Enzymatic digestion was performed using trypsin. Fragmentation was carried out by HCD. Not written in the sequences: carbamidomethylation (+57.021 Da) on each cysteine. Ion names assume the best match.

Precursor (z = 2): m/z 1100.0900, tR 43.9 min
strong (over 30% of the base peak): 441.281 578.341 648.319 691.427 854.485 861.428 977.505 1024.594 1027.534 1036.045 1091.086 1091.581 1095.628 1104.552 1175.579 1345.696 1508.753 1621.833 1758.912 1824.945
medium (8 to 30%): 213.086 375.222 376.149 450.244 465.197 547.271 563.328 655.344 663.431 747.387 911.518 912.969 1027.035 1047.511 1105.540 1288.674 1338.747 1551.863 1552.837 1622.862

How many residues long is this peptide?
The peptide has 22 residues.

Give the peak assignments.
y3	375.222
y5	547.271
y6	648.319
y7	747.387
y8	861.428
y11	1104.552
y12	1175.579
y13	1288.674
y14	1345.696
y15	1508.753
y16	1621.833
y17	1758.912
y21²⁺	1036.045
b5	441.281
b6	578.341
b7	691.427
b8	854.485
b9	911.518
b10	1024.594
b11	1095.628
b14	1338.747
b16	1551.863
b19	1824.945
b20²⁺	977.505
b21²⁺	1027.035
y21-NH3²⁺	1027.534
a7	663.431
p-H2O²⁺	1091.086
p-NH3²⁺	1091.581

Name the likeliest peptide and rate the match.
1. KAGLAHLYGIAGSVNVTGDEVK: 99%

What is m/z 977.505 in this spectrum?
The peak at m/z 977.505 is b20²⁺: the first 20 residues (KAGLAHLYGIAGSVNVTGDE), charge 2+.

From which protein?
Fructose-1,6-bisphosphatase isozyme 2 (FBP2, O00757), residues 51 to 72.